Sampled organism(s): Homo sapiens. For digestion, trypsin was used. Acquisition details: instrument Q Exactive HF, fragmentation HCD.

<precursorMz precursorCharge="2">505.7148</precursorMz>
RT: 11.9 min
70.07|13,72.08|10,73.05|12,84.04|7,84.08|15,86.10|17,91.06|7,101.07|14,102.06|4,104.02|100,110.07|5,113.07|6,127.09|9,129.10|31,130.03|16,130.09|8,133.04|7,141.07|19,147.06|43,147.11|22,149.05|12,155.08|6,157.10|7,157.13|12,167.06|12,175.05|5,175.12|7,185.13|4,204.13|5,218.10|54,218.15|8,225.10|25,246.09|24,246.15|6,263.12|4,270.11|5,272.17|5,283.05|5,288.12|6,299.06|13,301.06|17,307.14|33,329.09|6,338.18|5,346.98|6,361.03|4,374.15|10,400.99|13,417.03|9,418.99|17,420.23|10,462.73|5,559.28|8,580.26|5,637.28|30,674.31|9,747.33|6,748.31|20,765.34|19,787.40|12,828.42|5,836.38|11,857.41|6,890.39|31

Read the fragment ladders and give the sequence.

In neutral form, the 2+ precursor at m/z 505.7148 has a mass of 1009.415 Da.

Stepping through the y ions from the C-terminus, beginning from water plus a proton (19.018):
y1 147.11: +128.09 = K
y2 307.14: +160.03 = C(+57.02)
y3 420.23: +113.09 = L/I
y4 580.26: +160.03 = C(+57.02)
y5 637.28: +57.02 = G
y6 765.34: +128.06 = Q
y7 836.38: +71.04 = A
From the last y ion to the whole peptide (MH+): 174.04 = a gap of unknown composition

b series from the N-terminal end, starting value H+ (1.007):
b2 246.09: +245.08 = perhaps M + N (order unknown)
b3 374.15: +128.06 = Q

Putting the steps together: [gap 174.04]AQGC[Carbamidomethyl]LC[Carbamidomethyl]K. This is not a full sequence. Mass does not tell L from I, so L stands for either.

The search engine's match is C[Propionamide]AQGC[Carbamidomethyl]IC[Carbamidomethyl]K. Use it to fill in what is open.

The gap of 174.04 is C[Propionamide], calculated 174.046.
Total: 1009.414 Da calculated, 1009.415 Da from the precursor.

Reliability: fairly confident, 90%
Ion assignments: {"imm. Q-NH3": 84.04, "imm. K-NH3": 84.08, "imm. L/I": 86.10, "imm. Q": 101.07, "y1-H2O": 129.10, "y1-NH3": 130.09, "imm. C(cam)": 133.04, "a1": 147.06, "y1": 147.11, "a2": 218.10, "b2": 246.09, "y2": 307.14, "b3": 374.15, "y3": 420.23, "y4": 580.26, "y5": 637.28, "y6-NH3": 748.31, "y6": 765.34, "y7": 836.38}